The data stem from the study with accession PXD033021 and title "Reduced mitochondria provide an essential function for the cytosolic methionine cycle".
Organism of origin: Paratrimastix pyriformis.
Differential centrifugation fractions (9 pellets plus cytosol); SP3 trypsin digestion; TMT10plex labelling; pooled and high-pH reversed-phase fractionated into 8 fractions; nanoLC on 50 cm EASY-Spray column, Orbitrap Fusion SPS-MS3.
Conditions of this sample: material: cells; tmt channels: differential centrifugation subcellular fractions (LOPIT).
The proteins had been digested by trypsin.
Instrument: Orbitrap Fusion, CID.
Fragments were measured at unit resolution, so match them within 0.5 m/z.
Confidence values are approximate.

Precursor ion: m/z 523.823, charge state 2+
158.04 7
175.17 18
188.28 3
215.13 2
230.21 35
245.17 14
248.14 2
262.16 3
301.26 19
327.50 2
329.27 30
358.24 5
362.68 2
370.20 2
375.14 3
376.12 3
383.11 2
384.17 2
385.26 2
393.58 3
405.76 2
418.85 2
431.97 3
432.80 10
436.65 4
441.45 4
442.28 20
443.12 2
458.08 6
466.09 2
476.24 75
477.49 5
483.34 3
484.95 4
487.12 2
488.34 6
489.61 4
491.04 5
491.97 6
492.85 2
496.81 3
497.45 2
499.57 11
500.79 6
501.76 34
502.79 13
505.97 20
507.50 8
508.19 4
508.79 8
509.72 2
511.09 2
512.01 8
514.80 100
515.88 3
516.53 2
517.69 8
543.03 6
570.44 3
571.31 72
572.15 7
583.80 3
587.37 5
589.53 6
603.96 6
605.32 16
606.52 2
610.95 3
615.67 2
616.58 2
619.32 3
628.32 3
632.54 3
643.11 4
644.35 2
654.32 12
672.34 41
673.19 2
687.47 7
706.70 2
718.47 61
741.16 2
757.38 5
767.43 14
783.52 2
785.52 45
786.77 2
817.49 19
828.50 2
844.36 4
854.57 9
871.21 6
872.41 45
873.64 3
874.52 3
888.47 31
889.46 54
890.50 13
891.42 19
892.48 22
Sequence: (+229.16)-VLETLSR [99%]
Formula: C43[13C]4H84N11[15N]O14 | Explained intensity: 55% | Backbone bonds with an ion: 6 of 6 | Source protein: TFIIS N-terminal domain-containing protein (PAPYR_9620, A0ABQ8U820) | Location: 407-413 | Residues the ladder does not order: none
Annotation:
prec-H2O^2+	514.80
y4	476.24
b3	571.31
y6	718.47
b5	785.52
b6	872.41
b4	672.34
b1	329.27
b2	442.28
a1	301.26
y1	175.17
y5	605.32
y2-NH3	245.17
b5-H2O	767.43
b4-H2O	654.32
b6-H2O	854.57
b3 isotope	572.15
y1-NH3	158.04
y5-H2O	587.37
y3	375.14
y2	262.16
b2 isotope	443.12
y5 isotope	606.52
b4 isotope	673.19